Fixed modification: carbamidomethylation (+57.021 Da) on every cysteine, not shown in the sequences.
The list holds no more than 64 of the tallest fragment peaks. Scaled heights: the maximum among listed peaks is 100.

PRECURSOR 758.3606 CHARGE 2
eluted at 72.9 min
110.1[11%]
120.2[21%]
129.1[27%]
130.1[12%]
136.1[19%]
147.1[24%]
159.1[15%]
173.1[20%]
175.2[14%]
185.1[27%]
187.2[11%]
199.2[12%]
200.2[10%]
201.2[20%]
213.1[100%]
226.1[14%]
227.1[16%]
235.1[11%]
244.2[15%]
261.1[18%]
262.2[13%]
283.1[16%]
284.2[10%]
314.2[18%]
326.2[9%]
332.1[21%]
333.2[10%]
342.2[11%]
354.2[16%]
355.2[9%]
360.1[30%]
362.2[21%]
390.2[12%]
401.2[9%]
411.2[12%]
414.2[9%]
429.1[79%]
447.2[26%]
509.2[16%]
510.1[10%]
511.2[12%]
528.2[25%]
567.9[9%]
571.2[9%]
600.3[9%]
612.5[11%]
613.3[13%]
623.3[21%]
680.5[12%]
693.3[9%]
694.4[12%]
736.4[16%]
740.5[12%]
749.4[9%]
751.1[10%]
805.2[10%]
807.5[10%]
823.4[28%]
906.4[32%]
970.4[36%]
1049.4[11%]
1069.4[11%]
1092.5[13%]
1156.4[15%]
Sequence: [Delta:H(2)C(2)]-EGFSVM[Oxidation]SLNFTNK
Assignment confidence: strong, 90%
Calculated monoisotopic mass: 1514.7075 Da; Mass error: -0.6 ppm; Matched intensity: 52%; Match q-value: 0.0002; From protein: Uncharacterized protein (SPN3US_0099, G5DEJ2); Location: 199-211; Organism: Salmonella phage; Neutral mass: 1514.707 Da; Stretches of unproven order: E1-G2
Fragment annotation: 147.1 is y1, 261.1 is y2, 362.2 is y3, 509.2 is y4, 623.3 is y5, 736.4 is y6, 823.4 is y7, 970.4 is y8, 1069.4 is y9, 213.1 is b2, 360.1 is b3, 447.2 is b4, 693.3 is b6, 129.1 is y1-H2O, 244.2 is y2-NH3, 342.2 is b3-H2O, 429.1 is b4-H2O, 528.2 is b5-H2O, 185.1 is a2, 332.1 is a3, 749.4 is precursor-H2O++, 120.2 is imm. F

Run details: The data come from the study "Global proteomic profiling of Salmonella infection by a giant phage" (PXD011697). The origin of the sample is Salmonella phage SPN3US. The sample: material: cells; medium: M9CA medium with glucose. Digestion of the proteins employed trypsin. Analysis was carried out on Orbitrap Fusion Lumos. Fragments were measured at unit resolution, so match them within 0.5 m/z.